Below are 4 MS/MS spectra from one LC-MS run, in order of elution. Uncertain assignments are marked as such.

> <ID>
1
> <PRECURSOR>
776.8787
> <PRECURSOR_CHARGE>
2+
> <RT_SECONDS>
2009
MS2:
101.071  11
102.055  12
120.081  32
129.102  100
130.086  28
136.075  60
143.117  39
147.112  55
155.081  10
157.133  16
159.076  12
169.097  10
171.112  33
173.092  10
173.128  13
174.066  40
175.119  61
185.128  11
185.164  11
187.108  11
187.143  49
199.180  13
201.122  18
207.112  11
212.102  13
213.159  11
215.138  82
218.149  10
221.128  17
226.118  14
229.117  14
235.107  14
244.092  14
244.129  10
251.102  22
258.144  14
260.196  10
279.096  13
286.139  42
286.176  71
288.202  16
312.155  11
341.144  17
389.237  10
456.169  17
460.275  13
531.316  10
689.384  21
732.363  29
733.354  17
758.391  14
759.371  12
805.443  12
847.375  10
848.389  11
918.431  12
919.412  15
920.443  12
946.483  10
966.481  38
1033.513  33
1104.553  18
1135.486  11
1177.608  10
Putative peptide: GLDYASQQ[+0.9840]GTAALQ[+0.9840]K, weak, 50% / GLDYASQ[+0.9840]QGTAALQ[+0.9840]K, weak, 50%
Assigned peaks for the first candidate:
147.11	y1
389.24	y3
460.28	y4
531.32	y5
689.38	y7
946.48	y9
1033.51	y10
1104.55	y11
171.11	b2
286.14	b3
129.10	y1-H2O
130.09	y1-NH3
143.12	a2
258.14	a3
226.12	int(TAA-H2O)
244.13	int(TAA)
101.07	imm Q
136.08	imm Y

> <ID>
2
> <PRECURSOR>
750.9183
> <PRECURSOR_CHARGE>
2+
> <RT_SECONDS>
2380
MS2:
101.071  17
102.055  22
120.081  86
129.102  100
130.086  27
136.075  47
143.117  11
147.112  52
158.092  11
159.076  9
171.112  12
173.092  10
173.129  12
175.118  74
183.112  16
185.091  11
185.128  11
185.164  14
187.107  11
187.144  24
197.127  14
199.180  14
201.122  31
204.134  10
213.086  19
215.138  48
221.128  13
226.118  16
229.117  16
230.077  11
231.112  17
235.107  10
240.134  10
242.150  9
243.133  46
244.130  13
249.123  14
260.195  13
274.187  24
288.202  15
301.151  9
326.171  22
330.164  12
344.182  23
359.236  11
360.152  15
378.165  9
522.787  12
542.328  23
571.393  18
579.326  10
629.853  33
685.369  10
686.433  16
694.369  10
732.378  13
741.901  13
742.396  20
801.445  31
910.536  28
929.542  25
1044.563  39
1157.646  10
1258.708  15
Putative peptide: LETLDKN[+0.9840]N[+0.9840]VLAIR, very strong, 99%
Mass error: +1.7 ppm | Explained intensity: 39% | Residues whose order the peaks leave open: V9-L10
Assigned peaks:
175.12	y1
288.20	y2
359.24	y3
571.39	y5
801.45	y7
929.54	y8
1044.56	y9
522.79	y9++
1157.65	y10
579.33	y10++
1258.71	y11
629.85	y11++
694.37	y12++
243.13	b2
344.18	b3
158.09	y1-NH3
685.37	y12-H2O++
326.17	b3-H2O
215.14	a2
741.90	precursor-H2O++
742.40	precursor-NH3++
330.16	int(TLD)
102.06	imm E

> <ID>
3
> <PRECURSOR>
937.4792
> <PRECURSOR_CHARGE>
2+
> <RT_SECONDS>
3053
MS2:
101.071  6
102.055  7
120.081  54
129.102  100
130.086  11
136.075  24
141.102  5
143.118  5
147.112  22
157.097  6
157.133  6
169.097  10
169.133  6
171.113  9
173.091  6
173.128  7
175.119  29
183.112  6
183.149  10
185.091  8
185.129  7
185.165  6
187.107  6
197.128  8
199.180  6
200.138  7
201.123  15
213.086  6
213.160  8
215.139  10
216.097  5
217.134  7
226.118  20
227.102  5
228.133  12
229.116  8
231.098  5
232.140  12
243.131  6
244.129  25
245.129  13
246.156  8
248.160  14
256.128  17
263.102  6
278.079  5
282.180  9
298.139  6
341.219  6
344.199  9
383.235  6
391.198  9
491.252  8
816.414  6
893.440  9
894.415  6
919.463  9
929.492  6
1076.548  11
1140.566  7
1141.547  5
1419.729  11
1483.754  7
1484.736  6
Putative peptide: FN[+0.9840]KPFVFLM[+15.9949]IEQN[+0.9840]TK, very weak, 35% / FN[+0.9840]KPFVFLM[+15.9949]IEQ[+0.9840]NTK, very weak, 35%
Assigned peaks for the first candidate:
147.11	y1
248.16	y2
491.25	y4
1140.57	y9
1483.75	y12
263.10	b2
391.20	b3
129.10	y1-H2O
130.09	y1-NH3
816.41	y7-CH4SO
929.49	y8-CH4SO
101.07	imm Q
102.06	imm E
120.08	imm F

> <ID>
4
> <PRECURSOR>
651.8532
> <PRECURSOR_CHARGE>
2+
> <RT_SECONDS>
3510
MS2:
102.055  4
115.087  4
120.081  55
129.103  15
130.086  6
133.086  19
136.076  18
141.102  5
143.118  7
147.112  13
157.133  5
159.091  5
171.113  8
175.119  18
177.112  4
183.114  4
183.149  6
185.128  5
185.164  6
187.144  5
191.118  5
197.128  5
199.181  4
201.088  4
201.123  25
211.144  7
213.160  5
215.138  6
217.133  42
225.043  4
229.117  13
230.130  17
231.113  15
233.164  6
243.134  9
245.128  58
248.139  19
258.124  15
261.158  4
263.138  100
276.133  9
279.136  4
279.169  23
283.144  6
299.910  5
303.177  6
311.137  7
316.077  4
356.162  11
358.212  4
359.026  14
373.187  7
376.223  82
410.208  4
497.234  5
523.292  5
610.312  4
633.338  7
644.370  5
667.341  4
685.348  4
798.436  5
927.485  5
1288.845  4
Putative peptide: VAEGTQVLELPF, moderate, 70%
Assigned peaks:
263.14	y2
376.22	y3
171.11	b2
685.35	b7
798.44	b8
927.49	b9
245.13	y2-H2O
358.21	y3-H2O
667.34	b7-H2O
143.12	a2
102.06	imm E
120.08	imm F

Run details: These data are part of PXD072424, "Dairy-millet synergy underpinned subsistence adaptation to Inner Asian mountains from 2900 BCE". Taxonomy: Homo sapiens. Experimental condition: material: dental calculus; extract: EDTA demineralization, FASP tryptic digest. Peptides were produced with trypsin as the protease. MS used: Q Exactive HF.